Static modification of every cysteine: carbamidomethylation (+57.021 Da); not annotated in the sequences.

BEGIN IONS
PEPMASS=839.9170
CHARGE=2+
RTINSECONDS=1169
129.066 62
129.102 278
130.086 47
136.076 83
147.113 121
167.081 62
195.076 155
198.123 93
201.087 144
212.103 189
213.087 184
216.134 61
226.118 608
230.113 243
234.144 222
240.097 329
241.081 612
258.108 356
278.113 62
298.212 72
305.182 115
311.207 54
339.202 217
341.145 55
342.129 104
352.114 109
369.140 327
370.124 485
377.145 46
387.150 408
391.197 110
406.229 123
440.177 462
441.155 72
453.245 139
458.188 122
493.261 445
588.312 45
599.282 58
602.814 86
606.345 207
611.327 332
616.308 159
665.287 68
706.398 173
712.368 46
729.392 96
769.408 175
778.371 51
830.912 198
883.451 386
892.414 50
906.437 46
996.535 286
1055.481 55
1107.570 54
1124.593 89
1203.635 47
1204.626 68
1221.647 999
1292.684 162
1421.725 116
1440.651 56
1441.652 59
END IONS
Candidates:
* QEEAPQINYISTASK, probability 0.99
Mods: none
Theoretical neutral mass: 1677.8210 Da
Mass error: -0.9 ppm
Bonds covered: 13 of 14
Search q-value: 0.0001
Source protein: Large ribosomal subunit protein uL3 (rpl3, O26110)
Position in protein: 320-334
Taxon: Methanothermobacter thermautotrophicus
What each peak is:
m/z 147.113: y1
m/z 234.144: y2
m/z 305.182: y3
m/z 406.229: y4
m/z 493.261: y5
m/z 606.345: y6
m/z 769.408: y7
m/z 883.451: y8
m/z 996.535: y9
m/z 1124.593: y10
m/z 1221.647: y11
m/z 611.327: y11 2+
m/z 1292.684: y12
m/z 1421.725: y13
m/z 258.108: b2
m/z 387.150: b3
m/z 458.188: b4
m/z 129.102: y1-H2O
m/z 130.086: y1-NH3
m/z 216.134: y2-H2O
m/z 1107.570: y10-NH3
m/z 1203.635: y11-H2O
m/z 1204.626: y11-NH3
m/z 602.814: y11-NH3 2+
m/z 240.097: b2-H2O
m/z 241.081: b2-NH3
m/z 369.140: b3-H2O
m/z 370.124: b3-NH3
m/z 440.177: b4-H2O
m/z 665.287: b6-H2O
m/z 778.371: b7-H2O
m/z 892.414: b8-H2O
m/z 1055.481: b9-H2O
m/z 230.113: a2
m/z 830.912: precursor-H2O 2+
m/z 198.123: internal-PQ-CO
m/z 201.087: internal-EA
m/z 226.118: internal-PQ
m/z 278.113: internal-NY
m/z 339.202: internal-PQI
m/z 391.197: internal-INY
m/z 453.245: internal-PQIN
m/z 616.308: internal-PQINY
m/z 729.392: internal-PQINYI
m/z 136.076: imm(Y)

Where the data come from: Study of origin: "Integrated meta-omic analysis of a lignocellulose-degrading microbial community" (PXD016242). Sample details: organism: SEM1b microbial consortium (Ruminiclostridium thermocellum, Coprothermobacter proteolyticus, Methanothermobacter thermautotrophicus and others); material: cells from culture; medium: spruce cellulose medium; time: 13 h. Proteolysis was carried out with trypsin. Spectra were recorded on Q Exactive using HCD fragmentation.